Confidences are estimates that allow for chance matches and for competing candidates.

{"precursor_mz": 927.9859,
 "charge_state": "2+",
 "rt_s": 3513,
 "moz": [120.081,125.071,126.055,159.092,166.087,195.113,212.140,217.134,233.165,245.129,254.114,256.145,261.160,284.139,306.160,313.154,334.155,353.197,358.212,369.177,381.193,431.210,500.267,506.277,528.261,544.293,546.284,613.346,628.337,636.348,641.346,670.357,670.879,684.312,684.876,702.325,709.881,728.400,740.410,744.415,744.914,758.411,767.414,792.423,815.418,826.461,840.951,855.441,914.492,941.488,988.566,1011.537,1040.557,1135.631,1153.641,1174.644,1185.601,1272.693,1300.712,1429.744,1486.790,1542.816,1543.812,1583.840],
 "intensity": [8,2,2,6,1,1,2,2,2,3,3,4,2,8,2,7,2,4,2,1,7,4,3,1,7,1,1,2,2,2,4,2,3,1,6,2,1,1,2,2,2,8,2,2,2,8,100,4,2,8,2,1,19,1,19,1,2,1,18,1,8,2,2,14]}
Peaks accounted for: y13^2 at 840.951 | y8 at 1040.557 | y9 at 1153.641 | y10 at 1300.712 | y12 at 1583.840 | y11 at 1486.790 | int(PW) at 284.139 | y7 at 941.488 | Imm-F at 120.081 | y6 at 826.461 | int(PPW) at 381.193 | y2 at 313.154 | int(PPWF) at 528.261 | Imm-W at 159.092 | int(PW-CO) at 256.145 | int(PPWFI) at 641.346 | int(PWF) at 431.210 | b3-H2O at 254.114 | int(PF) at 245.129 | int(FI) at 261.160 | b6 at 702.325 | b13 isotope at 1543.812 | y5 at 670.357 | y12^2 at 792.423 | int(WF) at 334.155 | int(PFL) at 358.212 | int(WF-CO) at 306.160 | b10 at 1185.601 | int(PPWFIV) at 740.410 | int(FI-CO) at 233.165 | int(PF-CO) at 217.134 | b13 at 1542.816 | b6-H2O at 684.312 | y1 at 166.087 | b4 at 369.177 | int(PP) at 195.113 | y9-H2O at 1135.631 | int(PWFI) at 544.293
Top candidate: SSPPWFIVDRPFLFF (prob. 99%)
Elemental formula: C95H127N19O20
Theoretical neutral mass: 1853.9505 Da
Precursor error: +3.6 ppm
Intensity explained: 83%
Bond coverage: 11 of 14
Protein: Glia-derived nexin (SERPINE2, P07093)
Taxon: Homo sapiens
Observed mass: 1853.957 Da
Residues the ladder does not order: P11-L13

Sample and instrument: organism=Homo sapiens. MS2 fragmentation method: HCD.